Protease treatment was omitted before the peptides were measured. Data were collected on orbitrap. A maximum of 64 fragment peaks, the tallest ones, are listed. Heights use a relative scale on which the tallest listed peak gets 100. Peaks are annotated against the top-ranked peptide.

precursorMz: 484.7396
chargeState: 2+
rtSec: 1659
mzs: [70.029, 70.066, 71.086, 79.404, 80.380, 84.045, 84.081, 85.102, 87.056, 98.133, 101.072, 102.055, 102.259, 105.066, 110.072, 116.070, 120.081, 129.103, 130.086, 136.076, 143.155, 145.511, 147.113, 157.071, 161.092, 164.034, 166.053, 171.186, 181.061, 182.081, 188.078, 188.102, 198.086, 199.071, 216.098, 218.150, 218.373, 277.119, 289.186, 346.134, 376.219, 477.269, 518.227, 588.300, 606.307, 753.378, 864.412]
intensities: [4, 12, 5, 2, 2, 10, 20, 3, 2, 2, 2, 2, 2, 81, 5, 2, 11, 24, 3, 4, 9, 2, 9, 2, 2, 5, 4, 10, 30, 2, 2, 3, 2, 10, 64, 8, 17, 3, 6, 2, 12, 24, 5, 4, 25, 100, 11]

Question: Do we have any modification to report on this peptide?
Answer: Modifications to report: none.

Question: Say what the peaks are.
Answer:
- 84.045: immonium E-H2O
- 84.081: immonium K-NH3
- 101.072: immonium Q
- 102.055: immonium E
- 120.081: immonium F
- 129.103: y1-H2O
- 130.086: y1-NH3
- 147.113: y1
- 188.102: a2
- 198.086: b2-H2O
- 199.071: b2-NH3
- 216.098: b2
- 218.150: y2
- 277.119: int FE
- 289.186: y3
- 346.134: b3-NH3
- 376.219: y4
- 477.269: y5
- 588.300: y6-H2O
- 606.307: y6
- 753.378: y7
- 864.412: y8-NH3

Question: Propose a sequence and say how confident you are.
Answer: SQFETSAAK (confidence 99%)

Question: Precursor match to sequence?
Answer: The theoretical value, m/z 484.7378, yields a relative error of +3.7 ppm.

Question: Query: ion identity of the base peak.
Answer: m/z 753.378 corresponds to y7, i.e. the last 7 residues (FETSAAK), charge 1+.

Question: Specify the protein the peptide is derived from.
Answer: Vesicle-associated membrane protein 2 (VAMP2, P63027), residues 75 to 83; the same sequence is also encoded elsewhere (other genes: 1).

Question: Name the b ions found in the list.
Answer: b2.